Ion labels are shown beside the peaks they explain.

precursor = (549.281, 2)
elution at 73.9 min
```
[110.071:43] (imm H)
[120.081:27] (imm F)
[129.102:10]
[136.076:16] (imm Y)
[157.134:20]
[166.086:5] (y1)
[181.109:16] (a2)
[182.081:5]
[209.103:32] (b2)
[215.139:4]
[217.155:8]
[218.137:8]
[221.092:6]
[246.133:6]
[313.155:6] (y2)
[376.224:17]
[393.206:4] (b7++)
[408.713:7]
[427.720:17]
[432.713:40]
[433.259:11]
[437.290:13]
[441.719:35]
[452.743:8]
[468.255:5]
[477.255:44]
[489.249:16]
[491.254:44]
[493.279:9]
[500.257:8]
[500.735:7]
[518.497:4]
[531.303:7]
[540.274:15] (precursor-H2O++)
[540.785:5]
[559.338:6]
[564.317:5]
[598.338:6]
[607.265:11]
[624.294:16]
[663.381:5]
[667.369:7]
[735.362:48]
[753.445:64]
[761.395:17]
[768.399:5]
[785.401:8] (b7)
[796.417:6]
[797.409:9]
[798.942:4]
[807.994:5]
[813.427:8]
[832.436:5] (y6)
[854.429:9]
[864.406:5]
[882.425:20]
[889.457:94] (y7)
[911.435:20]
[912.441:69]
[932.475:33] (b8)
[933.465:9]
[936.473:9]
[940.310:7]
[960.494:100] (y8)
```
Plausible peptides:
- HAGVRTYFF (confident)
Intensity explained: 36% | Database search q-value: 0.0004 | Source protein: Pleckstrin homology domain-containing family A member 6 (PLEKHA6, Q9Y2H5) | Residues: 130-138 | Neutral mass: 1096.547 Da

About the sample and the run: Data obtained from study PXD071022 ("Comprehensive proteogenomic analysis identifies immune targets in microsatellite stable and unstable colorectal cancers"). Taxonomy: Homo sapiens. The spectra come from peptides that were not subjected to protease digestion. Tandem mass spectra were obtained on Orbitrap Ascend.